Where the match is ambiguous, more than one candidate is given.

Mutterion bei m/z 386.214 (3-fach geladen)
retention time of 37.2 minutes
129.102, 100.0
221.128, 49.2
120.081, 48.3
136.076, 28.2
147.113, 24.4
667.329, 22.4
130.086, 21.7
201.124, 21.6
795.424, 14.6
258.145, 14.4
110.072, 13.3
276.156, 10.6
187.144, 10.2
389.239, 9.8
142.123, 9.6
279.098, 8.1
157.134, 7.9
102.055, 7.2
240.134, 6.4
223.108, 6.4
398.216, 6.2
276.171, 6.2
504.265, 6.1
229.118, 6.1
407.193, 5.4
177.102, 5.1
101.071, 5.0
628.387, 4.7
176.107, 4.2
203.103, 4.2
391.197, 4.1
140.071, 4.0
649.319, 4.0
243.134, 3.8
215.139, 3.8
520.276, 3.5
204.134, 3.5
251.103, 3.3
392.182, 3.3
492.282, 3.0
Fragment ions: 102.055 [imm(E)], 120.081 [imm(F)], 129.102 [y1-H2O], 130.086 [y1-NH3], 136.076 [imm(Y)], 147.113 [y1], 187.144 [a2], 201.124 [internal DI-CO], 215.139 [b2], 229.118 [internal DI], 243.134 [internal IE], 251.103 [internal YD-CO], 258.145 [y2-H2O], 276.156 [y2], 276.171 [internal FK], 279.098 [internal YD], 389.239 [y3], 392.182 [internal YDI], 398.216 [y6²⁺], 407.193 [internal KYD], 504.265 [y4], 520.276 [internal KYDI], 649.319 [y5-H2O], 667.329 [y5], 795.424 [y6]
Likeliest peptide: ITFKYDIEK
Reliability: firm
PTMs: none; Elemental formula: C55H85N11O16; Theoretical neutral mass: 1155.6176 Da; Bonds covered: 7 of 8; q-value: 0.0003; Protein: 5'-3' exoribonuclease 1 (Xrn1, P97789); Observed mass: 1155.620 Da

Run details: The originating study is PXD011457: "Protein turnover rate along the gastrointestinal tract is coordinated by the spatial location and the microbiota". Species: Mus musculus. Recorded for this sample: fraction: SAX fraction pH 3. The protein sample was treated with trypsin for digestion. Spectra were acquired by HCD fragmentation.